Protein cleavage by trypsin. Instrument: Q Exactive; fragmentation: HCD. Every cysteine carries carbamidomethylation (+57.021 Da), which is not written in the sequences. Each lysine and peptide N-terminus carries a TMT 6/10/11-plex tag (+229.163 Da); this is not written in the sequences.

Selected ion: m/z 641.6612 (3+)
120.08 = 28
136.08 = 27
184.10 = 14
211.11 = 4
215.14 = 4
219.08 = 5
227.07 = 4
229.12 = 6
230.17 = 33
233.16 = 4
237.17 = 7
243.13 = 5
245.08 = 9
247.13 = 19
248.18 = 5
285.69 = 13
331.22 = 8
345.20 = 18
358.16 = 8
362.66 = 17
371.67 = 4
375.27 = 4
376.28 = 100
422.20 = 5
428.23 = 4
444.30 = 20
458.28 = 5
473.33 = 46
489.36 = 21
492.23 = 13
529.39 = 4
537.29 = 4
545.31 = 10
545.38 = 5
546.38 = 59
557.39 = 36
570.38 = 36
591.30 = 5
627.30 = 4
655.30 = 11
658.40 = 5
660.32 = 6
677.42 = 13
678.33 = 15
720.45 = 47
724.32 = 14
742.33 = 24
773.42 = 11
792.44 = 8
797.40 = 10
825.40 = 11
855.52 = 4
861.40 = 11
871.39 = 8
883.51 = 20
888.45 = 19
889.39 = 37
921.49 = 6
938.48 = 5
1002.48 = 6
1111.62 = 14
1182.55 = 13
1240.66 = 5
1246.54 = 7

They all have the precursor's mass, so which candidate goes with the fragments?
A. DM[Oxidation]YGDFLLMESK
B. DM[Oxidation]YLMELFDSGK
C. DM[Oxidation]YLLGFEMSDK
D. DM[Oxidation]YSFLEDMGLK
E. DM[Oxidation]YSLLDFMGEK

D: DM[Oxidation]YSFLEDMGLK. Tally of matched b and y ions: 4 for A, 4 for B, 5 for C, 13 for D and 5 for E.

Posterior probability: 99%
Identified fragments:
120.08  immonium F
136.08  immonium Y
215.14  int. LE-CO
227.07  int. ED-H2O
230.17  intact tag
243.13  int. LE
245.08  int. ED
345.20  b1+
358.16  int. LED
376.28  y1+
428.23  b2-CH4SO+
489.36  y2+
492.23  b2+
546.38  y3+
591.30  b3-CH4SO+
627.30  a3+
655.30  b3+
677.42  y4+
678.33  b4-CH4SO+
724.32  b4-H2O+
742.33  b4+
792.44  y5+
825.40  b5-CH4SO+
861.40  a5+
871.39  b5-H2O+
889.39  b5+
921.49  y6+
938.48  b6-CH4SO+
1002.48  b6+
1182.55  b8-CH4SO+
1246.54  b8+
Probably mixed in: TLIYYLDEIPPK, 3+, precursor 641.71. Ions: b2+ 444.30, y2+ 473.33, b3+ 557.39, y3+ 570.38, b4+ 720.45, b5+ 883.51, b7+ 1111.62, b8+ 1240.66